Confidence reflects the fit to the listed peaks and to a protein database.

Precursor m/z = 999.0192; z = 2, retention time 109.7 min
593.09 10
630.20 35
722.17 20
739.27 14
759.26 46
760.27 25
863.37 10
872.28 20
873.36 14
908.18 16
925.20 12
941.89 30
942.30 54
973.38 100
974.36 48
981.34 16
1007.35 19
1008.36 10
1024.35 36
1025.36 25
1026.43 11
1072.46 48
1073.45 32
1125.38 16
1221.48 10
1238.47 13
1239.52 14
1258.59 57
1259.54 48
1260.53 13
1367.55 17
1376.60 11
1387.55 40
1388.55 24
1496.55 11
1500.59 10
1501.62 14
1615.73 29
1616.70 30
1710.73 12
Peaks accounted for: 630.20 y5; 759.26 y6 +E; 872.28 y7 +L; 973.38 y8 +T; 1072.46 y9 +V; 1258.59 y10 +W; 1387.55 y11 +E; 1500.59 y12 +L; 1615.73 y13 +D; 942.30 y16(2+) +PGI; 739.27 b7; 925.20 b8 +W; 1024.35 b9 +V; 1125.38 b10 +T; 1238.47 b11 +L; 1367.55 b12 +E; 1496.55 b13 +E; 1710.73 y14-H2O; 593.09 b6-NH3; 722.17 b7-NH3; 908.18 b8-NH3; 1007.35 b9-NH3; 1221.48 b11-NH3; 760.27 y6 M+1; 873.36 y7 M+1; 974.36 y8 M+1; 1008.36 b9-NH3 M+1; 1025.36 b9 M+1; 1073.45 y9 M+1; 1259.54 y10 M+1; 1388.55 y11 M+1; 1616.70 y13 M+1
Best candidate: NPGIDLEWVTLEENVLR
Reliability: 99%
Molecular formula: C89H141N23O29
Error: -1.4 ppm
Matched intensity: 88%
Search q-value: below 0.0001
Order not shown by the fragments: P2-I4, N14-R17

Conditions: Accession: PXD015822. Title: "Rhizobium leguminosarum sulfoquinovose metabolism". The sample was obtained from Rhizobium cf. leguminosarum. Proteins were subjected to digestion with trypsin. The instrument was LTQ Orbitrap Elite, and the fragmentation method was CID. Low-resolution MS/MS; allow 0.5 m/z on fragment masses.